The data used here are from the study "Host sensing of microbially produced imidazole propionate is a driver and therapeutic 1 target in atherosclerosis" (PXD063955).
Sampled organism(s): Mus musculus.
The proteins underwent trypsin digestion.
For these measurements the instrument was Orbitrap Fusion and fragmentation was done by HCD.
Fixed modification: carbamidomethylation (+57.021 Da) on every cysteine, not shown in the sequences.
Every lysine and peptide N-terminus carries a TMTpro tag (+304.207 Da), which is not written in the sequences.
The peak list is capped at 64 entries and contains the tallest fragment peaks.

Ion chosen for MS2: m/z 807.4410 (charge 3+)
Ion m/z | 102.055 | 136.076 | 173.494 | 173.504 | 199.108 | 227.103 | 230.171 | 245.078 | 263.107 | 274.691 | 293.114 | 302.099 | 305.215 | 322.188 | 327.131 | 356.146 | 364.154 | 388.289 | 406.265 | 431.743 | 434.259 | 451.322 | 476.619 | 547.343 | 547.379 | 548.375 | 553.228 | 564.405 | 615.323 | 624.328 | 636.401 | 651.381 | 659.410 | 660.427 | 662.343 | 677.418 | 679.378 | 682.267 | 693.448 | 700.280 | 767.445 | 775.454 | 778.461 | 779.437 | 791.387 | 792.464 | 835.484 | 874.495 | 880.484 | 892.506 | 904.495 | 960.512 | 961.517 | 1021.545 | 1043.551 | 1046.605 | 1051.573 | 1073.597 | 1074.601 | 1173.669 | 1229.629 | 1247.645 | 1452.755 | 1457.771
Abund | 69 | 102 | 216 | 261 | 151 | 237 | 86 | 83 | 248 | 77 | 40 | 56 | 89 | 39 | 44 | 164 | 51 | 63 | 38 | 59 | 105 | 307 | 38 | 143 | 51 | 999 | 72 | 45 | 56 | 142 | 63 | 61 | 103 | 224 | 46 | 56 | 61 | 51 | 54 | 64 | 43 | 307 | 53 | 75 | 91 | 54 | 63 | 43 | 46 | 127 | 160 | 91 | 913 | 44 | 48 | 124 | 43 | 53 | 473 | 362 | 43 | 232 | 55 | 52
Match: ELIDEGIVPEEGGTEPK, 99%
Modifications: only the fixed ones | Chemical formula: C94[13C]14H176N20[15N]4O37 | Error: +1.3 ppm | Share of listed intensity explained: 71% | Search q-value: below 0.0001 | Protein's organism: Mus musculus | Observed mass: 2419.301 Da | Residues whose order the peaks leave open: P9-E10
Ion assignments:
451.322: y_1
548.375: y_2
274.691: y_2^2
677.418: y_3
778.461: y_4
835.484: y_5
892.506: y_6
1021.545: y_7
1247.645: y_9
624.328: y_9^2
434.259: b_1
547.343: b_2
660.427: b_3
775.454: b_4
904.495: b_5
961.517: b_6
1074.601: b_7
1173.669: b_8
659.410: y_3-H2O
874.495: y_6-H2O
1229.629: y_9-H2O
615.323: y_9-H2O^2
406.265: a_1
1046.605: a_7
199.108: PE-CO internal
227.103: PE internal
245.078: DE internal
302.099: DEG internal
356.146: PEE internal
102.055: imm(E)
305.215: tag ion